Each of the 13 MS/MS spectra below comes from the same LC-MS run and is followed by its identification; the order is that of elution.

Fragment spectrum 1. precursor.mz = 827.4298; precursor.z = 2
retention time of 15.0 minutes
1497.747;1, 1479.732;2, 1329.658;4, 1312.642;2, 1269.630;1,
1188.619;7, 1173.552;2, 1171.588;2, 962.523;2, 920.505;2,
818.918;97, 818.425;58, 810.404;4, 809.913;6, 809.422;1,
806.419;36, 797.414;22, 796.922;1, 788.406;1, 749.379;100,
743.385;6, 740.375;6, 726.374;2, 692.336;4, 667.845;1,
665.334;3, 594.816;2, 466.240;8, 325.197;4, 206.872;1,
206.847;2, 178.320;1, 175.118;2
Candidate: APRPGQAQRPEGAYR
Probability: 0.90
Not ruled out: none close
Mods: none
Calculated mass: 1652.8495 Da
Order not fixed by the main ion series: A1-P2, P4-Q8, P10-E11, G12-Y14
Peaks accounted for: 818.918 = precursor-17^2+, 818.425 = precursor-18^2+, 806.419 = b8, 466.240 = y4, 1188.619 = b11, 743.385 = y13^2+, 740.375 = b14^2+, 325.197 = b3, 1329.658 = y12, 692.336 = y6, 665.334 = y12^2+, 1312.642 = y12-17, 594.816 = b11^2+, 962.523 = b9, 175.118 = y1, 1479.732 = b14, 1171.588 = b11-17, 788.406 = b8-18

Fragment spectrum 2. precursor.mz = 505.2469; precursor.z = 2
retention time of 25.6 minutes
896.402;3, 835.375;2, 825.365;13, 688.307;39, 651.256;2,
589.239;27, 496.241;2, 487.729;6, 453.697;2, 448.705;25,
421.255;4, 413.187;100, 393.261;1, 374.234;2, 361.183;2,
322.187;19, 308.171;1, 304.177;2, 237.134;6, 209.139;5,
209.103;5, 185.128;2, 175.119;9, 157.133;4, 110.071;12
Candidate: LAHVC[+125.0477]ADR
Probability: 0.99
Not ruled out: none close
Mods: N-ethylmaleimide on C5
Calculated mass: 1008.4811 Da
Order not fixed by the main ion series: A6-D7
Peaks accounted for: 413.187 = y6^2+, 688.307 = y5, 589.239 = y4, 448.705 = y7^2+, 322.187 = b3, 825.365 = y6, 110.071 = imm(H), 175.119 = y1, 237.134 = internal HV, 209.103 = internal AH, 209.139 = internal HV-28, 157.133 = a2, 421.255 = b4, 896.402 = y7, 185.128 = b2, 835.375 = b7, 304.177 = b3-18, 496.241 = precursor-18^2+, 361.183 = y3, 393.261 = a4, 308.171 = internal AHV

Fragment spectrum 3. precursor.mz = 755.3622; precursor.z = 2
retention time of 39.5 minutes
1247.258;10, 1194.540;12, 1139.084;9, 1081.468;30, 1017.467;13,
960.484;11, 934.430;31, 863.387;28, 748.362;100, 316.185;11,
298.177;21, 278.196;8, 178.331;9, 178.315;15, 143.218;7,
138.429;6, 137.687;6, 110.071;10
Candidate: TTLLM[+15.9949]ADPGSSSASR
Probability: 0.90
Not ruled out: none close
Mods: oxidation on M5
Calculated mass: 1508.7141 Da
Order not fixed by the main ion series: T1-L3, P8-R15
Peaks accounted for: 748.362 = y8, 934.430 = y10, 1081.468 = y11, 863.387 = y9, 298.177 = b3-18, 1017.467 = y11-64, 1194.540 = y12, 316.185 = b3

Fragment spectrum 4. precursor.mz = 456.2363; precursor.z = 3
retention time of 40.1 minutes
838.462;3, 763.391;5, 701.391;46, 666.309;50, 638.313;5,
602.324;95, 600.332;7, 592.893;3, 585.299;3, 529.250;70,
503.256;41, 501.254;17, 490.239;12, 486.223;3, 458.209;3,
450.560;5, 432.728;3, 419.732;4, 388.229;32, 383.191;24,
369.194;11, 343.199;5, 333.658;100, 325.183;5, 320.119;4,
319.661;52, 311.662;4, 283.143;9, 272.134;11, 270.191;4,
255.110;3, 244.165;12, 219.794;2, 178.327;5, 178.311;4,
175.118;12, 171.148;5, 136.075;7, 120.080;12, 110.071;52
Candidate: RDWAHVVDVNR
Probability: 0.99
Not ruled out: none close
Mods: none
Calculated mass: 1365.6902 Da
Order not fixed by the main ion series: R1-D2, V9-N10
Peaks accounted for: 333.658 = b5^2+, 602.324 = y5, 529.250 = b4, 110.071 = imm(H), 666.309 = b5, 701.391 = y6, 503.256 = y4, 388.229 = y3, 383.191 = b6^2+, 501.254 = a4, 490.239 = b8^2+, 175.118 = y1, 272.134 = b2, 450.560 = precursor-17^3+, 638.313 = a5, 419.732 = y7^2+, 432.728 = b7^2+, 585.299 = y5-17, 458.209 = b3, 255.110 = b2-17

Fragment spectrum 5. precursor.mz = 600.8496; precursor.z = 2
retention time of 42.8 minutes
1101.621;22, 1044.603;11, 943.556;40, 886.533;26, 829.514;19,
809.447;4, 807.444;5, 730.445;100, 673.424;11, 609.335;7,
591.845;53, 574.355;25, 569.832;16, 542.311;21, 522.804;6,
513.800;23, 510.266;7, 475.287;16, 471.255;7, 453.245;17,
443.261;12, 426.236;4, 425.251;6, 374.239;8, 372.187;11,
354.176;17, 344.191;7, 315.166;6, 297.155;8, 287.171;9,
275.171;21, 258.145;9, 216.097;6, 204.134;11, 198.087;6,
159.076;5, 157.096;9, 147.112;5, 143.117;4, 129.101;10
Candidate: VGTGGVGVVTVAGK
Probability: 0.99
Not ruled out: none close
Mods: none
Calculated mass: 1199.6874 Da
Order not fixed by the main ion series: none
Peaks accounted for: 730.445 = y8, 591.845 = precursor-18^2+, 943.556 = y11, 886.533 = y10, 574.355 = y6, 513.800 = y12-18^2+, 1101.621 = y13, 542.311 = y13-18^2+, 275.171 = y3, 829.514 = y9, 453.245 = b6-18, 354.176 = b5-18, 475.287 = y5, 443.261 = a6, 204.134 = y2, 673.424 = y7, 372.187 = b5, 1044.603 = y12, 129.101 = a2, 157.096 = b2, 258.145 = b3, 287.171 = a4, 297.155 = b4-18, 374.239 = y4, 471.255 = b6, 609.335 = b8-18, 510.266 = b7-18, 344.191 = a5, 315.166 = b4, 522.804 = y12^2+, 198.087 = internal GTG-18, 216.097 = internal GTG, 159.076 = internal GT, 147.112 = y1, 809.447 = b10-18

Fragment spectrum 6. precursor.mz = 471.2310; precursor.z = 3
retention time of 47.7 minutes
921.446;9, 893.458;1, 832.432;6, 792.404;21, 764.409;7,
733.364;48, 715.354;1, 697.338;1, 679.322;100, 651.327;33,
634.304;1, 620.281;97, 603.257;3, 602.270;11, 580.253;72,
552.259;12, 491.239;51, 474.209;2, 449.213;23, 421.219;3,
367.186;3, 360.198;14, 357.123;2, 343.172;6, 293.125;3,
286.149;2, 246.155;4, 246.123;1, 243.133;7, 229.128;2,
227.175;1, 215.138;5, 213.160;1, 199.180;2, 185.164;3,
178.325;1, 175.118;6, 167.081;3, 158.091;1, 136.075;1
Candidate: REYMVIEMNAR
Probability: 0.99
Not ruled out: none close
Mods: none
Calculated mass: 1410.6748 Da
Order not fixed by the main ion series: R1-E2
Peaks accounted for: 679.322 = b5, 620.281 = y5, 580.253 = b4, 491.239 = y4, 733.364 = y6, 651.327 = a5, 449.213 = b3, 792.404 = b6, 360.198 = y3, 552.259 = a4, 602.270 = y5-18, 921.446 = b7, 243.133 = internal IE, 764.409 = a6, 832.432 = y7, 175.118 = y1, 343.172 = y3-17, 215.138 = internal IE-28, 246.155 = y2, 185.164 = internal VI-28, 421.219 = a3, 603.257 = y5-17, 367.186 = y6^2+, 286.149 = b2, 474.209 = y4-17, 229.128 = y2-17, 136.075 = imm(Y), 213.160 = internal VI, 715.354 = y6-18, 893.458 = a7, 158.091 = y1-17, 246.123 = y4^2+

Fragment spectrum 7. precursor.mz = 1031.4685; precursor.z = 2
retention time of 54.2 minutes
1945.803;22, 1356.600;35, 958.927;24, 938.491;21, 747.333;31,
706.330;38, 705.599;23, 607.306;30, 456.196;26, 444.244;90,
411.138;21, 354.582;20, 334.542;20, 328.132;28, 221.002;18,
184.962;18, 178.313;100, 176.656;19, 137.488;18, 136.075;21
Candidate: C[+125.0477]VQIHGGAGYNTEYPAEK
Probability: 0.90
Not ruled out: none close
Mods: N-ethylmaleimide on C1
Calculated mass: 2060.9262 Da
Order not fixed by the main ion series: C1-V2, Q3-I4, G6-E13, P15-K18
Peaks accounted for: 444.244 = y4, 706.330 = b5, 1356.600 = y13, 747.333 = y14^2+, 607.306 = y5, 328.132 = b2, 136.075 = imm(Y)

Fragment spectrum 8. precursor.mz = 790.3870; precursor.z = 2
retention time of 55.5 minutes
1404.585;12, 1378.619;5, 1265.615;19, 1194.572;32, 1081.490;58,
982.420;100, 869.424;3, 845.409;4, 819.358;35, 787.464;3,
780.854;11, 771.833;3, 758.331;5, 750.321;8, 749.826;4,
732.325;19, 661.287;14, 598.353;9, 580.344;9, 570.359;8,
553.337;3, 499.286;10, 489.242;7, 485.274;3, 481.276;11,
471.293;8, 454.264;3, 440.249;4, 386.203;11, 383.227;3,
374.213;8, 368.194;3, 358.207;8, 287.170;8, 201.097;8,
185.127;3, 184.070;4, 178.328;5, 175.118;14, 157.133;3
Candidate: GSGLALVYSAGDDQAR
Probability: 0.99
Not ruled out: none close
Mods: none
Calculated mass: 1578.7638 Da
Order not fixed by the main ion series: G1-L4, G11-D12, Q14-A15
Peaks accounted for: 982.420 = y9, 1081.490 = y10, 819.358 = y8, 1194.572 = y11, 732.325 = y7, 1265.615 = y12, 661.287 = y6, 175.118 = y1, 386.203 = b5, 481.276 = b6-18, 499.286 = b6, 580.344 = b7-18, 598.353 = b7, 358.207 = a5, 471.293 = a6, 374.213 = y3, 570.359 = a7, 489.242 = y4, 184.070 = b3-18, 368.194 = b5-18, 157.133 = internal LA-28, 185.127 = internal LA

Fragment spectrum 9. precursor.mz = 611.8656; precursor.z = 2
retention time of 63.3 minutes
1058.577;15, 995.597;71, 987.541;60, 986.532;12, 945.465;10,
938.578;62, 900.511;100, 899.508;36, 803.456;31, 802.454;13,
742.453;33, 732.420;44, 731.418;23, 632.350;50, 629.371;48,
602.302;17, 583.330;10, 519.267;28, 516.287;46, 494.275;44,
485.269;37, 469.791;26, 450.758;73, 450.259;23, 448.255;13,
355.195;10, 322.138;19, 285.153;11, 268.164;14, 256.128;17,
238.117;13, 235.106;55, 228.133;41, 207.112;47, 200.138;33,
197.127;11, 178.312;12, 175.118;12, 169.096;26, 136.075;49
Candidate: NLGPVILGAAAAR
Probability: 0.99
Not ruled out: none close
Mods: none
Calculated mass: 1221.7194 Da
Order not fixed by the main ion series: N1-L2, P4-V5, G8-A12
Peaks accounted for: 995.597 = y11, 938.578 = y10, 629.371 = y7, 516.287 = y6, 228.133 = b2, 742.453 = y8, 200.138 = a2, 469.791 = y10^2+, 268.164 = internal LGP, 175.118 = y1, 285.153 = b3
Apparently also in the isolation window: YASPAVLSAWR [z=2] - 235.106 = b2, 322.138 = b3, 519.267 = y4, 632.350 = y5, 731.418 = y6, 802.454 = y7, 899.508 = y8, 986.532 = y9

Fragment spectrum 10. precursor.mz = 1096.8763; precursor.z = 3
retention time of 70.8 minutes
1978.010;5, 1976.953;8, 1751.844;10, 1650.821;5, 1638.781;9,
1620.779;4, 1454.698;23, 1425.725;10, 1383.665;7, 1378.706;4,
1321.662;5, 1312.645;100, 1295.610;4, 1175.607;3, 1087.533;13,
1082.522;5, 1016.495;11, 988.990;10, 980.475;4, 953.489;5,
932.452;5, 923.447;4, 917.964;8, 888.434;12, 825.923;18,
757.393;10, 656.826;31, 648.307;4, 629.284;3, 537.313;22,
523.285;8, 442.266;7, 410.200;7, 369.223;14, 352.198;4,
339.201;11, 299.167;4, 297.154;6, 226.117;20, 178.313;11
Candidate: SASSNSLGQLHGPFAPSPQLPQAQMGYPAPPR
Probability: 0.90
Not ruled out: none close
Mods: none
Calculated mass: 3287.6146 Da
Order not fixed by the main ion series: S1-L7, G8-H11, G12-F14, P16-S17, P18-Q19, P21-Q22, G26-Y27, P28-A29, P30-R32
Peaks accounted for: 1312.645 = y12, 656.826 = y12^2+, 1454.698 = b15, 537.313 = y5, 226.117 = internal PQ, 825.923 = y15^2+, 369.223 = y3, 1087.533 = y10, 888.434 = y8, 339.201 = internal PQL, 1016.495 = y9, 757.393 = y7, 988.990 = b20^2+, 1425.725 = y13, 1638.781 = b17, 1976.953 = b20, 917.964 = y17^2+, 523.285 = internal PSPQL, 410.200 = internal PSPQ, 1383.665 = b14, 297.154 = internal PQA, 1321.662 = y25^2+, 1082.522 = b11, 932.452 = b19^2+, 1650.821 = y15, 953.489 = y18^2+, 1295.610 = y12-17, 648.307 = y12-17^2+, 1620.779 = b17-18, 923.447 = b19-18^2+, 980.475 = b20-17^2+, 352.198 = y3-17, 629.284 = b7-18

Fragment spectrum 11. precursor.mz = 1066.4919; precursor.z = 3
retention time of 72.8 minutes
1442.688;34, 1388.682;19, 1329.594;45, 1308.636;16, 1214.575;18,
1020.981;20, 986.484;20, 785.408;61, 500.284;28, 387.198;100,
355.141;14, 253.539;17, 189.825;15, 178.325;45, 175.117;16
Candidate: QSNGPDESGPSTPMGSLILDNNSNPTSLPDR
Probability: 0.90
Not ruled out: none close
Mods: none
Calculated mass: 3196.4579 Da
Order not fixed by the main ion series: Q1-I18, S23-N24, P25-S27, P29-D30
Peaks accounted for: 387.198 = y3, 785.408 = y7, 1329.594 = y12, 1442.688 = y13, 500.284 = y4, 986.484 = y9, 1214.575 = y11, 175.117 = y1

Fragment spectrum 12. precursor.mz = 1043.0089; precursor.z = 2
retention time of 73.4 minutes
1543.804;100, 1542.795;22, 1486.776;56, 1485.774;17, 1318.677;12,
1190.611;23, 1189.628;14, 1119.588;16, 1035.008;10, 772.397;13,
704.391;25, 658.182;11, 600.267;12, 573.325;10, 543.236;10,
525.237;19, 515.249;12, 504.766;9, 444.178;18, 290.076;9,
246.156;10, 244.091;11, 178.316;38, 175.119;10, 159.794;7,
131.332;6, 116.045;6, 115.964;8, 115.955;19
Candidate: EAENVGPAQAEWVSEELVK
Probability: 0.90
Not ruled out: none close
Mods: none
Calculated mass: 2084.0062 Da
Order not fixed by the main ion series: E1-N4, P7-Q9, A10-V13, S14-K19
Peaks accounted for: 704.391 = y6, 1542.795 = y14, 525.237 = b5-18, 444.178 = b4, 1485.774 = y13, 1189.628 = y10, 600.267 = b6

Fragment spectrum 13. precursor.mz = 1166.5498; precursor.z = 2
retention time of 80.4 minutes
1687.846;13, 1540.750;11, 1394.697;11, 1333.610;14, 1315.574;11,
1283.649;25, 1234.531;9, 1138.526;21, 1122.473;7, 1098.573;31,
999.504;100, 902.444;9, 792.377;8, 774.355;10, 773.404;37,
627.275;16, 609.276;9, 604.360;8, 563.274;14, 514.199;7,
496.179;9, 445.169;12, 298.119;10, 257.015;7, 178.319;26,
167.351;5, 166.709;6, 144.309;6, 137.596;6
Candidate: EWESLFEQGQVPEPLSAEEK
Probability: 0.90
Not ruled out: none close
Mods: none
Calculated mass: 2331.0907 Da
Order not fixed by the main ion series: E1-E3, S4-L5, E7-Q8, G9-Q10, P14-L15, S16-K20
Peaks accounted for: 999.504 = y9, 773.404 = y7, 1098.573 = y10, 1283.649 = y12, 627.275 = b5-18, 563.274 = y5, 1333.610 = b11, 1687.846 = y15, 445.169 = b3, 1315.574 = b11-18, 1540.750 = y14, 1394.697 = y13-17, 774.355 = b6-18, 298.119 = b2-18, 902.444 = y8, 1234.531 = b10, 514.199 = b4-18

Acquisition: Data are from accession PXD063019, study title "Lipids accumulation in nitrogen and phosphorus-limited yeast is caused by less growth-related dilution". Species listed for the study: Yarrowia lipolytica and Rhodotorula toruloides. Experimental condition: strain: IFO0880; material: cells; method: label-free data-dependent acquisition, Orbitrap Fusion Lumos. The sample was digested using trypsin. Which fragmentation method? HCD.